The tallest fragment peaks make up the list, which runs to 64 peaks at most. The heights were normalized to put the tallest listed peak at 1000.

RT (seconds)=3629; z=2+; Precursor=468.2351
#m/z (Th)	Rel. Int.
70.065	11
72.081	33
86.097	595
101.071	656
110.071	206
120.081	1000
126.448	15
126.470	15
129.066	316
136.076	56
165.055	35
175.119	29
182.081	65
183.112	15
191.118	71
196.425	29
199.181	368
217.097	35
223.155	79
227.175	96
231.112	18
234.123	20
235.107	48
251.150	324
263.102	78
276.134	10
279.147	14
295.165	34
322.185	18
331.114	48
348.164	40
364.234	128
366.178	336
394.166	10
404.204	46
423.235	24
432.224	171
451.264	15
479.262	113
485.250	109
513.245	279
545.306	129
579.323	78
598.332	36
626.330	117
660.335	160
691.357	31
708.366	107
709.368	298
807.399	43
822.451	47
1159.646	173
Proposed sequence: GAFDIHIY - 0.99
Modifications: none
Molecular formula: C45H62N10O12
Calculated mass: 934.4549 Da
Mass error: +0.8 ppm
Bonds covered: 6 of 7
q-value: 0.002
Precursor neutral mass: 934.456 Da
Labelled peaks: y1+ = 182.08, y2+ = 295.17, y3+ = 432.22, y4+ = 545.31, y5+ = 660.34, y6+ = 807.40, y6++ = 404.20, b2+ = 129.07, b3+ = 276.13, a2+ = 101.07, int(IH-CO) = 223.16, int(FD-CO) = 235.11, int(IH) = 251.15, int(FD) = 263.10, int(IHI) = 364.23, int(DIH) = 366.18, int(DIHI) = 479.26, int(FDIH) = 513.25, L/I immonium = 86.10, H immonium = 110.07, F immonium = 120.08, Y immonium = 136.08

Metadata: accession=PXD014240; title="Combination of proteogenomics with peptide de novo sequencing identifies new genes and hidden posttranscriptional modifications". Sampled organism(s): Sordaria macrospora. Sample details: strain: R19027 (wild type); genotype: wild type; genome: PRJNA391581; material: mycelium; time: 7 days; medium: BMM liquid medium; method: trypsin digestion, pH 8. The sample was digested using trypsin.